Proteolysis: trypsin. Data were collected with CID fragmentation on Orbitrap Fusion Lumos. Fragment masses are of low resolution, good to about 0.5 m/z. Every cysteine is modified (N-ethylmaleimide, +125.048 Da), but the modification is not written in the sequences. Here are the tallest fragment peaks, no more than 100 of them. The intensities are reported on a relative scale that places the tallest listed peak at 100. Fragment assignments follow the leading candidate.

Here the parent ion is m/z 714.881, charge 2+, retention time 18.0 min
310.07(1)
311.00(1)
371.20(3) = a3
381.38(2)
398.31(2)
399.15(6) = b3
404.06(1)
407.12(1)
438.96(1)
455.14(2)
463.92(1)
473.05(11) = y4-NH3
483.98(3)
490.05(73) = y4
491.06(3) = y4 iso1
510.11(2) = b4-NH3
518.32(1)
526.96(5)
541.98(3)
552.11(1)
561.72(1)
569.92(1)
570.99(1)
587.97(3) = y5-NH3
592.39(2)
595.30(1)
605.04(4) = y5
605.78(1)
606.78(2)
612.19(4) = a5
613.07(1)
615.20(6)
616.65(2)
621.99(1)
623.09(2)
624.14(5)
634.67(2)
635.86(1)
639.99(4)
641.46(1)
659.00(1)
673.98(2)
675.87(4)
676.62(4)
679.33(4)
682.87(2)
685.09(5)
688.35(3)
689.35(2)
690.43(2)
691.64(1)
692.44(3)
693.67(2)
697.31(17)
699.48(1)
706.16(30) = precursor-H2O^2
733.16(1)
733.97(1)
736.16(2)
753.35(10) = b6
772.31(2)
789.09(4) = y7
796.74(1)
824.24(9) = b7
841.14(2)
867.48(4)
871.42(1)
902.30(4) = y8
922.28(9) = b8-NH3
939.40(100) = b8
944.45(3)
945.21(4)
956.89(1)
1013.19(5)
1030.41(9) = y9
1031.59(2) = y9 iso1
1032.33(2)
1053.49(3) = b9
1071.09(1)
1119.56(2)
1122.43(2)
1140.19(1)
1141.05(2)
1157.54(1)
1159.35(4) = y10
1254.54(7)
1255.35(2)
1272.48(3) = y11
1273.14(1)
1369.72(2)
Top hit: RLEQILADNSNR - 0.99
Molecular formula: C58H101N21O21
Theoretical neutral mass: 1427.7481 Da
Explained intensity: 65%